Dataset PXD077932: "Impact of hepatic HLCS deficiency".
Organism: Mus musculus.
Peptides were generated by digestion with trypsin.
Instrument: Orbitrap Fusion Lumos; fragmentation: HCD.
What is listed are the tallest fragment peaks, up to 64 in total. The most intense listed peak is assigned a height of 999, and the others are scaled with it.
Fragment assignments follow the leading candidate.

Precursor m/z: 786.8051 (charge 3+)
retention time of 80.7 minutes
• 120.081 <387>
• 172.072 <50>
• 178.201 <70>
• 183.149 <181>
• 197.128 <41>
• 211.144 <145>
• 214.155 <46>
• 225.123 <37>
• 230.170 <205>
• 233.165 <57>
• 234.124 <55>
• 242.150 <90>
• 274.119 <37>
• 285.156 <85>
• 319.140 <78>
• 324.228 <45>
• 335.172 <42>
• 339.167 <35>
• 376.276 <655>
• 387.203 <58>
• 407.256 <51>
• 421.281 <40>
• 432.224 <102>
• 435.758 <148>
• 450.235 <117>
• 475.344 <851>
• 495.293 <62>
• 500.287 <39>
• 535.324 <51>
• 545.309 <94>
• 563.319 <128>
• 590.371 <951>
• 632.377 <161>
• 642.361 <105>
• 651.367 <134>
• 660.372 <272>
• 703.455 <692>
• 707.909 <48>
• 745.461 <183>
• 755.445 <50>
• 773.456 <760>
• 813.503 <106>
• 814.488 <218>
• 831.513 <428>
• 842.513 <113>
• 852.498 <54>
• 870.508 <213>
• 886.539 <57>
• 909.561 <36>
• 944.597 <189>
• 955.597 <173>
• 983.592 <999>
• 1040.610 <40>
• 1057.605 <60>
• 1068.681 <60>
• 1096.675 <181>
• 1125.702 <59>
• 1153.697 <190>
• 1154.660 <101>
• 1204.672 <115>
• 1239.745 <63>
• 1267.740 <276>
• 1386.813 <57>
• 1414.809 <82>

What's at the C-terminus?
Lysine (K).

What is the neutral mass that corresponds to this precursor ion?
Computed: 2357.393 Da. Method: (m/z − 1.00728) × 3.

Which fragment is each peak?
{"983.592": "b10", "590.371": "y3", "475.344": "y2", "773.456": "b8", "703.455": "y4", "376.276": "y1", "831.513": "y5", "120.081": "imm F", "1267.740": "b13", "660.372": "b7", "814.488": "y5-17", "870.508": "b9", "230.170": "tag ion", "1153.697": "b12", "944.597": "y6", "745.461": "a8", "1096.675": "b11", "183.149": "a2", "955.597": "a10", "632.377": "a7", "211.144": "b2", "563.319": "b6", "450.235": "internal-PPGPT", "842.513": "a9", "813.503": "y5-18", "642.361": "b7-18", "432.224": "internal-IGNF", "545.309": "b6-18", "242.150": "internal-LQ", "285.156": "internal-IGN", "1414.809": "b14", "319.140": "internal-GNF", "1239.745": "a13", "495.293": "internal-PIIGN", "1068.681": "a11", "1125.702": "a12", "1386.813": "a14", "852.498": "b9-18", "407.256": "y5-18(2+)", "535.324": "a6", "755.445": "b8-18", "172.072": "internal-GN", "214.155": "internal-LQ-28", "324.228": "internal-LPI", "421.281": "internal-PLPI"}

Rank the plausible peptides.
LPPGPTPLPIIGNFLQIDVK(+229.16)
Posterior probability: 90%
Other candidates: PLPGPTPLPIIGNFLQIDVK(+229.16), probability 5%

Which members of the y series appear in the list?
y1, y2, y3, y4, y5 and y6.

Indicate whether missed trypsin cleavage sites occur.
None were missed.

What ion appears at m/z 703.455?
Identity of m/z 703.455: y4 - the last 4 residues (IDVK), charge 1+.

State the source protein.
Cytochrome P450 2C29 (Cyp2c29, Q64458), residues 29 to 48.